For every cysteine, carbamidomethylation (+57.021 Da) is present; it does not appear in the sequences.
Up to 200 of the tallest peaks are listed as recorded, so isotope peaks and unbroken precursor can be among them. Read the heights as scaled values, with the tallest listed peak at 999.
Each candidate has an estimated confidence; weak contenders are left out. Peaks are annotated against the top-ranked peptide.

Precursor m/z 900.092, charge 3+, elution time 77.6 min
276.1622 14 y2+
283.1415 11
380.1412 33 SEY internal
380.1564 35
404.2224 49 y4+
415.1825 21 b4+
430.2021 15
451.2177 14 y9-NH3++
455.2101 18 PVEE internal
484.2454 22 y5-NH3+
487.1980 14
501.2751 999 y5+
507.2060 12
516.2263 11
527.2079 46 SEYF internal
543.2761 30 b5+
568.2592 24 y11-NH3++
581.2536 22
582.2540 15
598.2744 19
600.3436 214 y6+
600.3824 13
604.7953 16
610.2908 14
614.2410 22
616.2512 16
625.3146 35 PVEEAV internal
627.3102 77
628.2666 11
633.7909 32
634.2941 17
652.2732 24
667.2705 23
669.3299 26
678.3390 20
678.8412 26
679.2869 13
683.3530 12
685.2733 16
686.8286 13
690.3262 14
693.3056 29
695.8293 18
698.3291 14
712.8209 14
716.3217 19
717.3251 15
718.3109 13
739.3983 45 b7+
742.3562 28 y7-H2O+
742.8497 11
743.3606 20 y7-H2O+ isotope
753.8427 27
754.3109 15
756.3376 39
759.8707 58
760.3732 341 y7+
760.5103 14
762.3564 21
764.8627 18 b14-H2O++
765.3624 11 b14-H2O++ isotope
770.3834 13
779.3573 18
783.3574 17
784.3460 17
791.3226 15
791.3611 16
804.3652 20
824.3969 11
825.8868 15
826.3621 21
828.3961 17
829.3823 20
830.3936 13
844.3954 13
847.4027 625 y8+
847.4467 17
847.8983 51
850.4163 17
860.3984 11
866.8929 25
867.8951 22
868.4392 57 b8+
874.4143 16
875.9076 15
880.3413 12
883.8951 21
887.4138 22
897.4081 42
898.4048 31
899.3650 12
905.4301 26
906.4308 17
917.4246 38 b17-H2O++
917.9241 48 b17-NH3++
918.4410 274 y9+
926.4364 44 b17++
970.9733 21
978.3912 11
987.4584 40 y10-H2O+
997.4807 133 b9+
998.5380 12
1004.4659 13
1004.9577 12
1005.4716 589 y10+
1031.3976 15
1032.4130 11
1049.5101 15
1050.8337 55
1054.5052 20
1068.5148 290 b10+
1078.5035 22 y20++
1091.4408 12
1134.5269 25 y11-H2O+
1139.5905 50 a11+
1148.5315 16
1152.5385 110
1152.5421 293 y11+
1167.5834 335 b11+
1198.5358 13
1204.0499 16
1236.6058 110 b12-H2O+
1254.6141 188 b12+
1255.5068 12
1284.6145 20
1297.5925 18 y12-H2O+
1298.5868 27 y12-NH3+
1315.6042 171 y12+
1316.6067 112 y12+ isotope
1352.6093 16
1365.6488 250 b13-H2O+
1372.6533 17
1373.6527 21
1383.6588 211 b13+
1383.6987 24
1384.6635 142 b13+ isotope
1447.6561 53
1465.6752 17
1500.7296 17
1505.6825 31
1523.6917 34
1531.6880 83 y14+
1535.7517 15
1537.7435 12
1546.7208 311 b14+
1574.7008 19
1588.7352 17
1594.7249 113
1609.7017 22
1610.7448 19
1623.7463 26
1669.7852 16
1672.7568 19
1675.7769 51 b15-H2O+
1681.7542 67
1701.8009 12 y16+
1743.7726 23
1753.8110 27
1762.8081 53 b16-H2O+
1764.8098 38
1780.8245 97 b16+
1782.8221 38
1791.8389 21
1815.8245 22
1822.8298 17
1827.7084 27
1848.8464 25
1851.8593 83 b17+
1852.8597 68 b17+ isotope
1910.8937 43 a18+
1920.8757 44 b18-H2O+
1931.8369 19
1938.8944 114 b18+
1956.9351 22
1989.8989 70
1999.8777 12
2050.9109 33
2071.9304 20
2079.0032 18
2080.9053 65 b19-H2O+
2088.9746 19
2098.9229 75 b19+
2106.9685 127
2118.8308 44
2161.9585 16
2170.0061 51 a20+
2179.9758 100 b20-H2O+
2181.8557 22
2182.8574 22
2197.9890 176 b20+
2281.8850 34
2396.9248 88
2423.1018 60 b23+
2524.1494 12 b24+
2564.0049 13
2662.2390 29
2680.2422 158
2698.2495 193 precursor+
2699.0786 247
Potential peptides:
1. GIEDKPVEEAVSEYFSASCVPGATR, 99%
PTMs: only the fixed ones | Formula: C116H180N30O42S | Intensity explained: 68% | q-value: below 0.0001 | Protein match: Serotransferrin (tfa, A0A8D0AFZ3) | Position in protein: 153-177

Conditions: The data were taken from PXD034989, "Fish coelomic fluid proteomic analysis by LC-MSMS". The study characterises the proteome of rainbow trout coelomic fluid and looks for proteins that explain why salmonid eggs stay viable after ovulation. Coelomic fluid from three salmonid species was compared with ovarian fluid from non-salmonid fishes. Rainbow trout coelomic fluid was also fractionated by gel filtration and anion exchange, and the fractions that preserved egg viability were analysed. Protease: trypsin. Mass spectrometer: timsTOF Pro.